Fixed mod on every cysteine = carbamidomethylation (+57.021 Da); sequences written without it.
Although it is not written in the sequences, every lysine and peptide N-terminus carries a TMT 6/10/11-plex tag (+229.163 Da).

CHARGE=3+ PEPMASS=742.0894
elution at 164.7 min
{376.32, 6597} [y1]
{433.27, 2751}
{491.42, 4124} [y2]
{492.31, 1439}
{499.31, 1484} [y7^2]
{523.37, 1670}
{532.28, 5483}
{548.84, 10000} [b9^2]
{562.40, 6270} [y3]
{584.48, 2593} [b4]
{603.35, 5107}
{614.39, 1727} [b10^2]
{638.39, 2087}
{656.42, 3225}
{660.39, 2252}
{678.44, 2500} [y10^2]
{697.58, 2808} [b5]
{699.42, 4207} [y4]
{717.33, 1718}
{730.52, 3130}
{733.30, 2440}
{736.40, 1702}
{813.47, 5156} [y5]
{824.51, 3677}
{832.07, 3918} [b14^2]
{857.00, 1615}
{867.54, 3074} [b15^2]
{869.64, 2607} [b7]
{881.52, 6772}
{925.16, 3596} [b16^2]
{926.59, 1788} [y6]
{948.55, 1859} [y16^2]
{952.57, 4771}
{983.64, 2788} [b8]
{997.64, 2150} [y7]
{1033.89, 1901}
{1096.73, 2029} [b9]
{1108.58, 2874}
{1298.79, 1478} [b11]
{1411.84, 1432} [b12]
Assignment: VALALGDNLMALNHADK
Confidence: firm
Modified residues: only the fixed ones | Mass error: +0.6 ppm | Intensity explained: 58% | Backbone bonds with an ion: 13 of 16 | Source protein: CCR4-NOT transcription complex subunit 10 (CNOT10, Q9H9A5) | Protein positions: 542-558 | Species: Homo sapiens | Measured neutral mass: 2223.246 Da

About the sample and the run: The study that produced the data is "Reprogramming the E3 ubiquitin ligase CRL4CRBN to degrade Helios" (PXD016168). The sample originates from Homo sapiens. The sample: run type: fraction series; strain: Jurkat; material: cells; health: T-cell acute lymphoblastic leukemia cell line; time: 4 hours; tmt channels: vehicle (DMSO) x3, ALV1 1 µM, ALV2 1 µM; fraction: 10. Protease used: trypsin. The instrument in this experiment was Orbitrap Fusion Lumos; ions were fragmented by CID. Fragments were measured at unit resolution, so match them within 0.5 m/z.